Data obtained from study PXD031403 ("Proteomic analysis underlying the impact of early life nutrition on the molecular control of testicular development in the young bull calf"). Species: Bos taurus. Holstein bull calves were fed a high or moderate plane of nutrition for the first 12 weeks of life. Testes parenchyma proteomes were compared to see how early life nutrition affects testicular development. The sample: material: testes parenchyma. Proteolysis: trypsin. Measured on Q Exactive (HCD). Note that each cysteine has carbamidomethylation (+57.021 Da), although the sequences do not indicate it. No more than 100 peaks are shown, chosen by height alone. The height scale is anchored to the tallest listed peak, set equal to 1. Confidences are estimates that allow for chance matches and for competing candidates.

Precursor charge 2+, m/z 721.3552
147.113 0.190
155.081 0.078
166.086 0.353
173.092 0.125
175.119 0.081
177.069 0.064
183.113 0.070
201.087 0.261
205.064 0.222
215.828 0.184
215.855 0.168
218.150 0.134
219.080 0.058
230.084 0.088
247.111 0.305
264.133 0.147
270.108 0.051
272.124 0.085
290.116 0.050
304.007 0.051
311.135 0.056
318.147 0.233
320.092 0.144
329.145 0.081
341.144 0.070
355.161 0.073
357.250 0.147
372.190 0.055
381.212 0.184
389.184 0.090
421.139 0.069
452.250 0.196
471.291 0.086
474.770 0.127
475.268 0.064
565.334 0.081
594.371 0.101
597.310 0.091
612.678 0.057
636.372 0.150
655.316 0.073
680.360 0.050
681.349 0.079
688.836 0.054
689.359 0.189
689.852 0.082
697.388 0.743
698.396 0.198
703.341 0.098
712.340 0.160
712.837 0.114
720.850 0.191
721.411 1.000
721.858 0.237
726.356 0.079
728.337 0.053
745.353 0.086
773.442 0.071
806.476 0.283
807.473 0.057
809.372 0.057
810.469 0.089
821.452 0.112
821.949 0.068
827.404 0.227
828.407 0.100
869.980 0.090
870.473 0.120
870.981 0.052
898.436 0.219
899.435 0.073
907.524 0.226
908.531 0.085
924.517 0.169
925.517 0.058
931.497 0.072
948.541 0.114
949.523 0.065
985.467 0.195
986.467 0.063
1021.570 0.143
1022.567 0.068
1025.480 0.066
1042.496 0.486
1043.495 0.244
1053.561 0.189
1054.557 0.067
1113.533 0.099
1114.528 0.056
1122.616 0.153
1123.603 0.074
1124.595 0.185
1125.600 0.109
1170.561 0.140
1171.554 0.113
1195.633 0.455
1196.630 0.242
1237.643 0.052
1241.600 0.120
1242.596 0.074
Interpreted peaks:
ion	m/z
y1	147.11
y2	218.15
y3	381.21
y4	452.25
y5	565.33
y6	636.37
y8	806.48
y9	907.52
y10	1021.57
y11	1122.62
y12	1237.64
b2	205.06
b3	320.09
b4	421.14
a2	177.07
precursor-CH4SO++	689.36
y8 isotope	807.47
y9 isotope	908.53
y10 isotope	1022.57
Putative IDs: {"M(+15.99)GDTNTGLALAYAK": "99%"}
Elemental formula: C61H100N16O22S
Calculated mass: 1440.6919 Da
Intensity explained: 19%
From protein: von Willebrand factor A domain-containing protein 1 (VWA1, A6QLN9)
Residues: 106-119
Species: Bos taurus
Probable co-eluting peptide: VM(+15.99)AAENIPENPLK/2 at m/z 721.38, with b2 247.11, b3 318.15, y3 357.25, b4 389.18, y4 471.29, y6 697.39, b7 745.35, y7 810.47, y8 924.52, y9 1053.56, y10 1124.60, y11 1195.63